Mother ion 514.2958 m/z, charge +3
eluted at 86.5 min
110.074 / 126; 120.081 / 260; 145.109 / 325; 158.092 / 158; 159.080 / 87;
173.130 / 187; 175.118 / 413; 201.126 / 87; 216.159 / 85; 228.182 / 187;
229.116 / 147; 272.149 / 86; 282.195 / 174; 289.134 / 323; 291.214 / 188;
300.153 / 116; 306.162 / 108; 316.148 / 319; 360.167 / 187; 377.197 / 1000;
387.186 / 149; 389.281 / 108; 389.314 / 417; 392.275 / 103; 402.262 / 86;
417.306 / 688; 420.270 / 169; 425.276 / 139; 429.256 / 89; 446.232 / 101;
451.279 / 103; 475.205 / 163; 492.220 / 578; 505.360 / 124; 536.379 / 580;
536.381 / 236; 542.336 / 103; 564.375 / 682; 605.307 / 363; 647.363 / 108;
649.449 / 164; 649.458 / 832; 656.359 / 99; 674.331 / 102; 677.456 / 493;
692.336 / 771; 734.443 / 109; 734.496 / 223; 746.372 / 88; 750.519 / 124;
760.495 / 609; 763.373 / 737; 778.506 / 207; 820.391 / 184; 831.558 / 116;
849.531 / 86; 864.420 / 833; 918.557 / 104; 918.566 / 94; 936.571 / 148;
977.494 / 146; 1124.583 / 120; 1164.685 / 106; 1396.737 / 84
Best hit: [iTRAQ4plex]-K[iTRAQ4plex]FLTASLDAMR, probability 50%; or [iTRAQ4plex]-K[iTRAQ4plex]FLTASIDAMR, probability 50%
Precursor neutral mass: 1539.866 Da
Labelled peaks for the first candidate: 120.081: F immonium, 145.109: tag ion, 158.092: y1-NH3, 175.118: y1, 229.116: internal LD, 289.134: y2-NH3, 300.153: internal LDA, 306.162: y2, 316.148: internal SLD, 360.167: y3-NH3, 377.197: y3, 387.186: internal ASLD, 389.314: a1, 417.306: b1, 425.276: b5²⁺, 492.220: y4, 536.381: a2, 564.375: b2, 605.307: y5, 649.458: a3, 674.331: y6-H2O, 677.456: b3, 692.336: y6, 760.495: b4-H2O, 763.373: y7, 778.506: b4, 849.531: b5, 864.420: y8, 918.566: b6-H2O, 936.571: b6, 977.494: y9, 1124.583: y10, 1164.685: b8

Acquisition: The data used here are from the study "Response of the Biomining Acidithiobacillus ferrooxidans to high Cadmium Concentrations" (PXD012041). Sample origin: Acidithiobacillus ferrooxidans ATCC 53993. Proteins were proteolysed with trypsin. The mass spectrometer used for acquisition was TripleTOF 5600.